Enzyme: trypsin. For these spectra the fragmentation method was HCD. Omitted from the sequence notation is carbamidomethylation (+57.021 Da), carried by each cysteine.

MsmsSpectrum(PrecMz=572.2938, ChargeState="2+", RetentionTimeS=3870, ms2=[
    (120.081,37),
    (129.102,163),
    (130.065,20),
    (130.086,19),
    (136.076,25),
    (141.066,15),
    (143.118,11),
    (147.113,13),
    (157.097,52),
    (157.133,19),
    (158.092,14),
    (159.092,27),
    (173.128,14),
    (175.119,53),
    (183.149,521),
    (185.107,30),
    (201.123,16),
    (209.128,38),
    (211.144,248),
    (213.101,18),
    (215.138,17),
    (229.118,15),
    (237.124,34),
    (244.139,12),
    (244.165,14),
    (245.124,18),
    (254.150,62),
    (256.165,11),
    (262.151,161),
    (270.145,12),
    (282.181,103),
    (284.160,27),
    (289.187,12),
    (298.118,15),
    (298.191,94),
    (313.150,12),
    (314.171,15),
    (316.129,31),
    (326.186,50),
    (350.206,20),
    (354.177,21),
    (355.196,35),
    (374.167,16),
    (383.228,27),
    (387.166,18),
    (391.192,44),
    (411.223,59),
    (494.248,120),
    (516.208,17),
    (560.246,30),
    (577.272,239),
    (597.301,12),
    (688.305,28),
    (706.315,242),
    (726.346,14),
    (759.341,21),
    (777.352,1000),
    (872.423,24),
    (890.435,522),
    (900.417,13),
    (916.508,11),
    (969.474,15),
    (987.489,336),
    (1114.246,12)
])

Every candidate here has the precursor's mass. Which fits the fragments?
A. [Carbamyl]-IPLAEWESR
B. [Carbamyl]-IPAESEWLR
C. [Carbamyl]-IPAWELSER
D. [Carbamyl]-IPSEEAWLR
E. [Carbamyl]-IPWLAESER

Which one? A, [Carbamyl]-IPLAEWESR. Matched ions (b and y): 12 for A, 7 for B, 8 for C, 7 for D and 8 for E.

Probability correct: 99%
Peaks accounted for: a1 (129.102); b1 (157.097); y1-NH3 (158.092); Imm-W (159.092); y1 (175.119); internal-PL-CO (183.149); internal-PL (211.144); y2-H2O (244.139); y2-NH3 (245.124); b2 (254.150); y2 (262.151); internal-PLA (282.181); internal-EW-H2O (298.118); internal-LAE (314.171); internal-EW (316.129); y3-NH3 (374.167); internal-AEW (387.166); y3 (391.192); internal-PLAE (411.223); y8 2+ (494.248); internal-AEWE (516.208); y4-NH3 (560.246); y4 (577.272); internal-PLAEW (597.301); y5-H2O (688.305); y5 (706.315); internal-PLAEWE (726.346); y6-H2O (759.341); y6 (777.352); y7-H2O (872.423); y7 (890.435); b8 (969.474); y8 (987.489)